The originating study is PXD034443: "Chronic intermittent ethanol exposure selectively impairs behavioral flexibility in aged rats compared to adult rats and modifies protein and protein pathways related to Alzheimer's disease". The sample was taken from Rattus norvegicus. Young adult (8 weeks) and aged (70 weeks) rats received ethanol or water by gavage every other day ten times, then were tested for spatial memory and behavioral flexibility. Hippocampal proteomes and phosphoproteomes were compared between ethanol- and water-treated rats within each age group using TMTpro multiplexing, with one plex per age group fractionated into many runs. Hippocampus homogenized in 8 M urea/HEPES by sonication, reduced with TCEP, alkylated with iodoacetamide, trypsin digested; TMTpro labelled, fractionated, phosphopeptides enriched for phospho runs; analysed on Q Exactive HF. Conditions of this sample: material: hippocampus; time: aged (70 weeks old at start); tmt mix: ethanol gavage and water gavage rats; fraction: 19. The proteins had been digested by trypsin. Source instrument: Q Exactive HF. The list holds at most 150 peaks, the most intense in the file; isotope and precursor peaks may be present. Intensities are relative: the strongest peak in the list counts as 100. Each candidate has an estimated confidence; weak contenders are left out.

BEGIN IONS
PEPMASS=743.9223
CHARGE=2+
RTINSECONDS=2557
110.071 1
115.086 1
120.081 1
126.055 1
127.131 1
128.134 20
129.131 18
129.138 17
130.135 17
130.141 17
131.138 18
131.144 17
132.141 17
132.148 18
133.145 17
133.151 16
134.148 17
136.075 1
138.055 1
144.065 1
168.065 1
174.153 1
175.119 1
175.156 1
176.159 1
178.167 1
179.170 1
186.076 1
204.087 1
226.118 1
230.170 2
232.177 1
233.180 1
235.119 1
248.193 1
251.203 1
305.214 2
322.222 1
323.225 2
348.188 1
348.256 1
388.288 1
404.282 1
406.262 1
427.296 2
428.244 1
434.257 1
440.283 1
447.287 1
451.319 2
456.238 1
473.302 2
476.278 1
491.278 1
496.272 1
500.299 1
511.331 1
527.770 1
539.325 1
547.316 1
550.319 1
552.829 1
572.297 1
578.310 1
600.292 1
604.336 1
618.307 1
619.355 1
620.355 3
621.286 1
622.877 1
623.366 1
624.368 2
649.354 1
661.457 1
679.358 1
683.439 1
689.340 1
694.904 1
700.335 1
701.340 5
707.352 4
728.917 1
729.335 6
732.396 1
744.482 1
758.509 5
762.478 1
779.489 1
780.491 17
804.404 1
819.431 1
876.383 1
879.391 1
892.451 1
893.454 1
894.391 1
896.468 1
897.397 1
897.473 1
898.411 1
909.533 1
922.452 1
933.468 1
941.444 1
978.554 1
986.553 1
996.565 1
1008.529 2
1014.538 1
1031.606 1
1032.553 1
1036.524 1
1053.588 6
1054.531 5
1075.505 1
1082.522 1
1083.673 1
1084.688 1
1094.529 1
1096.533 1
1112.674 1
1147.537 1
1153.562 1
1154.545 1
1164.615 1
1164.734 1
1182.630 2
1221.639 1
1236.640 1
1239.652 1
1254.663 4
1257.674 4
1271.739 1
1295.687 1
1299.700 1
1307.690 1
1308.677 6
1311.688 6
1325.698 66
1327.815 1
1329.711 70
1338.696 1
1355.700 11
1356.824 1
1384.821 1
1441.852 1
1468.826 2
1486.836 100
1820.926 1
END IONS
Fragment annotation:
451.319: y1 +K[+304.2071]
661.457: y3 +PL
758.509: y4 +P
909.533: y5 +E[+21.9819]
996.565: y6 +S
1053.588: y7 +G
434.257: b1 +[+304.2071]-E
491.278: b2 +G
578.310: b3 +S
729.335: b4 +E[+21.9819]
1036.524: b7 +PPL
978.554: y6-H2O
406.262: a1
550.319: a3
701.340: a4
1008.529: a7
1486.836: prec
305.214: cleaved tag
127.131: reporter
128.134: reporter
129.131: reporter
129.138: reporter
130.135: reporter
130.141: reporter
131.138: reporter
131.144: reporter
132.141: reporter
132.148: reporter
133.145: reporter
133.151: reporter
134.148: reporter
ID: [+304.2071]-EGSEPPLK[+304.2071] + a sodium ion in place of a proton (+21.982 Da) (site open) (0.40) or something else (0.60)
Observed mass: 1485.830 Da